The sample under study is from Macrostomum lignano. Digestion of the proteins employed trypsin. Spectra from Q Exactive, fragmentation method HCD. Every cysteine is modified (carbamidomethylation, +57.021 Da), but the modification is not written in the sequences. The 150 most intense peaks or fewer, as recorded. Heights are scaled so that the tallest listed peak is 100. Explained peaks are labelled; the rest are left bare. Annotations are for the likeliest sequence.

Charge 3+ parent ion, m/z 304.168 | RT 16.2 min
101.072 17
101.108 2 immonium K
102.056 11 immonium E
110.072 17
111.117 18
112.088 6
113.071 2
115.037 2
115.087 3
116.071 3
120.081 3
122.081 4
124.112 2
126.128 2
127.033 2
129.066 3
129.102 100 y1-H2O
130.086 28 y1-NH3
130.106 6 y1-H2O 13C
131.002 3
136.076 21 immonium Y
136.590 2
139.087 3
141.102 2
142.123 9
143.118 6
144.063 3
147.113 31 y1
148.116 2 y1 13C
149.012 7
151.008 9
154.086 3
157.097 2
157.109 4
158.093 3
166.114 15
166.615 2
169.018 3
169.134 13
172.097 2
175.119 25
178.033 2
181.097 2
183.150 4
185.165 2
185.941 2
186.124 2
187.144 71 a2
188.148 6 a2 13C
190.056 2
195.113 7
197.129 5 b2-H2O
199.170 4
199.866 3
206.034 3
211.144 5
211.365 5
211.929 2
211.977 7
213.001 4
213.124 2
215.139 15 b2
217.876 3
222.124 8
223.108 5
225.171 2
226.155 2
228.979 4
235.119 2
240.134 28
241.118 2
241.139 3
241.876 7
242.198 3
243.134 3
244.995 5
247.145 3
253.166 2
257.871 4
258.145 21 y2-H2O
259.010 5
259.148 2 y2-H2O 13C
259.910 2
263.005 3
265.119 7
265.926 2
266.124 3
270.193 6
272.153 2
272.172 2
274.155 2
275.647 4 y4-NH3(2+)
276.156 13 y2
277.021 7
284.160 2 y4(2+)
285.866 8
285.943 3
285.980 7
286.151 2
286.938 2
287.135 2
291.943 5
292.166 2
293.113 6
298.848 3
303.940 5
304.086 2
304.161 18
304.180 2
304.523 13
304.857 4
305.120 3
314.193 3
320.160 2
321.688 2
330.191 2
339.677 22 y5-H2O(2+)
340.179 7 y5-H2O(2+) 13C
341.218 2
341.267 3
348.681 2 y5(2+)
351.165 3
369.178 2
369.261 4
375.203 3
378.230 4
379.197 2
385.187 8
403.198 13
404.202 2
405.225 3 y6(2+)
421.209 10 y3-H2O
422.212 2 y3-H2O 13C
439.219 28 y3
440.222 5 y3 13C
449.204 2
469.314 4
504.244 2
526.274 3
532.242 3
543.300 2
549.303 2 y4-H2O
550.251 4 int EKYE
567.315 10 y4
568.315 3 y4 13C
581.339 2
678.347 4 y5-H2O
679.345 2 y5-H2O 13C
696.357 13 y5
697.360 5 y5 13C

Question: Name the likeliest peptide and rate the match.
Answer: TIEKYEK
Certainty: 0.99